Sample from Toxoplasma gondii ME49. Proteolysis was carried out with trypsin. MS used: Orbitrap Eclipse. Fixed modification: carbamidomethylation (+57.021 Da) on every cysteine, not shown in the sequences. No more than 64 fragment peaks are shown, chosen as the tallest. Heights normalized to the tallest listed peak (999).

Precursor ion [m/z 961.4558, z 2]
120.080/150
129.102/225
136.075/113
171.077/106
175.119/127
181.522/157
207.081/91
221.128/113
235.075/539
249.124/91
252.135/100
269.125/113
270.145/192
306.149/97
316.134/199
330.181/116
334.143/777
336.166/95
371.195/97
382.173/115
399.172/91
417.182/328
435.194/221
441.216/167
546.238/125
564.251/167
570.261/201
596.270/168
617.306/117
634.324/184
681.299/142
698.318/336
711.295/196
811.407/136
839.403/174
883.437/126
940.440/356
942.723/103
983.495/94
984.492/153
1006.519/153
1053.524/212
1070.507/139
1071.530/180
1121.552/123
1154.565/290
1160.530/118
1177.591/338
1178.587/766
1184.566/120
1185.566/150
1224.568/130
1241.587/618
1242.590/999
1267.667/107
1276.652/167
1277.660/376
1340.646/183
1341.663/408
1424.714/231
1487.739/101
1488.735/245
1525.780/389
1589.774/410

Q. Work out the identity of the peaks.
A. 120.080 = immonium F, 129.102 = y1-18, 171.077 = b2-64, 207.081 = a2, 235.075 = b2, 270.145 = b3-64, 306.149 = a3, 316.134 = b3-18, 334.143 = b3, 371.195 = b4-64, 417.182 = b4-18, 435.194 = b4, 441.216 = y3, 564.251 = b5-18, 570.261 = y4, 634.324 = y5-64, 681.299 = y5-17, 698.318 = y5, 811.407 = y6, 983.495 = y8, 1006.519 = y9-64, 1070.507 = y9, 1177.591 = y11-64, 1184.566 = y10, 1185.566 = y10 13C, 1224.568 = y11-17, 1241.587 = y11, 1276.652 = y12-64, 1340.646 = y12, 1487.739 = y13

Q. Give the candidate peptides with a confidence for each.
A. M(+15.99)SVTFVGNSTAIQEM(+15.99)FK (very high, 99%)

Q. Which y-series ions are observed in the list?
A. y3, y4, y5, y6, y8, y9, y10, y11, y12 and y13.

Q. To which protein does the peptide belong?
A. Tubulin beta chain (P10878), residues 363 to 379.

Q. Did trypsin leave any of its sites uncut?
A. Zero.

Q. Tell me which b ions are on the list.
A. b2, b3 and b4.